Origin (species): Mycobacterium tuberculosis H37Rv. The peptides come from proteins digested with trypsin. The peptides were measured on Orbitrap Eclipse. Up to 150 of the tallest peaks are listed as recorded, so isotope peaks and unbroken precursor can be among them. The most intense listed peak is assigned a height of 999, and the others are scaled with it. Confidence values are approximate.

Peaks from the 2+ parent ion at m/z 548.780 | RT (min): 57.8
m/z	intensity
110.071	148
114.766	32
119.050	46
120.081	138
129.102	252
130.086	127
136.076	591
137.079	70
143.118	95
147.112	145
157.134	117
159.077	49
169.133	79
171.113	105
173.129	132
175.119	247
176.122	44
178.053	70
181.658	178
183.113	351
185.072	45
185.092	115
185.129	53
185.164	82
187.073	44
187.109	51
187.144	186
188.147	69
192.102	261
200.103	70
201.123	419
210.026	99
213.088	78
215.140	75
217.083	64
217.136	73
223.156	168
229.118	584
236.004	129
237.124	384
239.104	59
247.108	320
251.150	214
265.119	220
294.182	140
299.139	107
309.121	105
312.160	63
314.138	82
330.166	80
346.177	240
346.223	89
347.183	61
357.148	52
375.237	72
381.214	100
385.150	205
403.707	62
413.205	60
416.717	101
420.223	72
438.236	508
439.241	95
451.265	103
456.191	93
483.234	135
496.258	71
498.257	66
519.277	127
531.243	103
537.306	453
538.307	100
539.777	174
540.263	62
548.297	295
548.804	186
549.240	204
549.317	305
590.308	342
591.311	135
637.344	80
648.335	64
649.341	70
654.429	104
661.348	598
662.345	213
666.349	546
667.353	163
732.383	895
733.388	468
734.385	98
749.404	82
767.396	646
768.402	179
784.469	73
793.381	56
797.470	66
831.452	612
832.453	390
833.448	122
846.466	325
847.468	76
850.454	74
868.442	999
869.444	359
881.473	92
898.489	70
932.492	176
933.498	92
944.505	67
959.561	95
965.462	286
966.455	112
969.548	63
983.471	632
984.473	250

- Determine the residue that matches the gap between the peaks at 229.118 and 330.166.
  The peaks are 101.048 apart, matching threonine (T) with residue mass 101.048.

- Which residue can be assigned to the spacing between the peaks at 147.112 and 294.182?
  Gap 147.070: phenylalanine (F), residue mass 147.068.

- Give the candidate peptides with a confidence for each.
  1. LDTTEVGSFK (99%)

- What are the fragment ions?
  imm. F 120.081
y1-H2O 129.102
y1-NH3 130.086
y1 147.112
a2 201.123
b2 229.118
y2 294.182
b3-H2O 312.160
b3 330.166
y3 381.214
b4-H2O 413.205
y4-H2O 420.223
y4 438.236
y4 isotope 439.241
y9-H2O 2+ 483.234
y5 537.306
y5 isotope 538.307
precursor-H2O 2+ 539.777
precursor-NH3 2+ 540.263
y6-H2O 648.335
y6 666.349
y6 isotope 667.353
y7 767.396
y7 isotope 768.402
y8 868.442
y8 isotope 869.444
y9-H2O 965.462
y9 983.471
y9 isotope 984.473
Another precursor seems to contribute: YTVAAAC[Carbamidomethyl]ALR (2+, m/z 548.28): y1 175.119, b2 265.119, y5 590.308, y6 661.348, y7 732.383, y8 831.452